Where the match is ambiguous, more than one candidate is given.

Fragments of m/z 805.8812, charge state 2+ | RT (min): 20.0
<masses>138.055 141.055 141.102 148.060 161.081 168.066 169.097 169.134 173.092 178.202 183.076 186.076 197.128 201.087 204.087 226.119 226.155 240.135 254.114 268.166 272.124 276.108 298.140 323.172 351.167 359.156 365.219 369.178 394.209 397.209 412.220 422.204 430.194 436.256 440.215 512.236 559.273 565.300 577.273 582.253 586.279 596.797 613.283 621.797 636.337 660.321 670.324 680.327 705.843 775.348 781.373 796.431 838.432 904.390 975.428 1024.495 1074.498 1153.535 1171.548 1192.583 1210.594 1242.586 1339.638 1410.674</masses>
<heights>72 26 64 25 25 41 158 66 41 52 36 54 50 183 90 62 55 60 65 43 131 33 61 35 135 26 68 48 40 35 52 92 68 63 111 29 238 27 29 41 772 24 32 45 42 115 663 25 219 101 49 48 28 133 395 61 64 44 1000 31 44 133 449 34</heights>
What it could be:
- EAAPAPVAEDTPKGEE, confident, 99%
Mods: none
Molecular formula: C68H107N17O28
Monoisotopic mass: 1609.7471 Da
Explained intensity: 86%
Bond coverage: 11 of 15
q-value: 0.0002
From protein: Uncharacterized protein (LOC112274277, A0A2K1IR35)
Measured neutral mass: 1609.748 Da
Identified fragments: 1171.548 is y11, 586.279 is y11^2, 670.324 is y13^2, 1339.638 is y13, 975.428 is y9, 559.273 is y5, 705.843 is y14^2, 201.087 is b2, 169.097 is internal AP, 351.167 is b4-H2O, 1242.586 is y12, 904.390 is y8, 272.124 is b3, 660.321 is y6, 440.215 is b5, 775.348 is y7, 422.204 is b5-H2O, 365.219 is internal PAPV, 169.134 is internal PV-CO, 254.114 is b3-H2O, 1074.498 is y10, 141.102 is internal AP-CO, 436.256 is internal PAPVA, 240.135 is internal AAP, 226.155 is internal PK, 412.220 is a5, 197.128 is internal PV, 369.178 is b4, 621.797 is y12^2, 1153.535 is y11-H2O, 268.166 is internal APV, 636.337 is b7, 173.092 is a2, 183.076 is b2-H2O, 397.209 is internal PVAE, 1410.674 is y14, 613.283 is y12-NH3^2, 577.273 is y11-H2O^2, 512.236 is internal PVAED, 565.300 is internal PAPVAE, 148.060 is y1

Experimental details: In terms of species, the sample is from Physcomitrium patens. Conditions of this sample: material: gametophore; extract: endogenous peptides. No protease digestion was performed before the peptides were measured. The peptide ions were fragmented by HCD; the mass spectrometer was Q Exactive HF.